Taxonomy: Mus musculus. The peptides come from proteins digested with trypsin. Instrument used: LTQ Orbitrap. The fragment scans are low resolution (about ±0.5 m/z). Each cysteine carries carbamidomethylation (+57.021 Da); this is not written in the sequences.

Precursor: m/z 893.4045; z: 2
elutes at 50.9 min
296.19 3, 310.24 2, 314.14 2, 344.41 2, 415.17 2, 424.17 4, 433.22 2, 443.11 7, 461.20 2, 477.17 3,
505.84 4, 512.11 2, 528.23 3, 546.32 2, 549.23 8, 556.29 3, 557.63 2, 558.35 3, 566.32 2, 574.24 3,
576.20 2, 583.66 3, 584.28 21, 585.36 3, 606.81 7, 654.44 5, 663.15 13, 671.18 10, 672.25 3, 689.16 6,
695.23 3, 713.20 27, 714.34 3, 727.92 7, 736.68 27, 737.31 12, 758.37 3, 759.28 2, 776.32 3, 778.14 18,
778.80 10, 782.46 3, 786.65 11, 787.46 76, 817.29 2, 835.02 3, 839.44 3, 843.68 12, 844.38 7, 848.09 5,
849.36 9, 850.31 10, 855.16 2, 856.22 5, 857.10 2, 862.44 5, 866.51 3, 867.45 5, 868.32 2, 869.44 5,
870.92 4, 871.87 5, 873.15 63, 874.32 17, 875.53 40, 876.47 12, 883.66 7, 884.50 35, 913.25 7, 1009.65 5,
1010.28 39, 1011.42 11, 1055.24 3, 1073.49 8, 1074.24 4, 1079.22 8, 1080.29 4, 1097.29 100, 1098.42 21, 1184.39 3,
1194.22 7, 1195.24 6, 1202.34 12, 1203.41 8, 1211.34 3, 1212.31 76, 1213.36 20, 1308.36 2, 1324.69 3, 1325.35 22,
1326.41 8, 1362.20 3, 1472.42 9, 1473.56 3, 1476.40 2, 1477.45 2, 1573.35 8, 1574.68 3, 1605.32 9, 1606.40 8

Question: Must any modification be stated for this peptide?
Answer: Yes. Reportable: a heavy SILAC label on R14.

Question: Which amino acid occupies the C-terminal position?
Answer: Arginine, symbol R.

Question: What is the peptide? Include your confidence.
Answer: VLTFLDSHCECNER(+6.02)
Confidence: firm, 99%

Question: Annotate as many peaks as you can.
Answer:
424.17: y3
584.28: y4
713.20: y5
873.15: y6
1010.28: y7
1097.29: y8
549.23: y8(2+)
1212.31: y9
1325.35: y10
663.15: y10(2+)
1472.42: y11
736.68: y11(2+)
787.46: y12(2+)
843.68: y13(2+)
314.14: b3
461.20: b4
574.24: b5
776.32: b7
1073.49: b9
1202.34: b10
695.23: y5-H2O
855.16: y6-H2O
856.22: y6-NH3
1079.22: y8-H2O
1194.22: y9-H2O
1308.36: y10-NH3
296.19: b3-H2O
443.11: b4-H2O
556.29: b5-H2O
671.18: b6-H2O
758.37: b7-H2O
1184.39: b10-H2O
433.22: a4
546.32: a5
884.50: precursor-H2O(2+)
585.36: y4 isotope
714.34: y5 isotope
857.10: y6-NH3 isotope
874.32: y6 isotope
1011.42: y7 isotope
1098.42: y8 isotope
1203.41: b10 isotope
1213.36: y9 isotope
1326.41: y10 isotope
1473.56: y11 isotope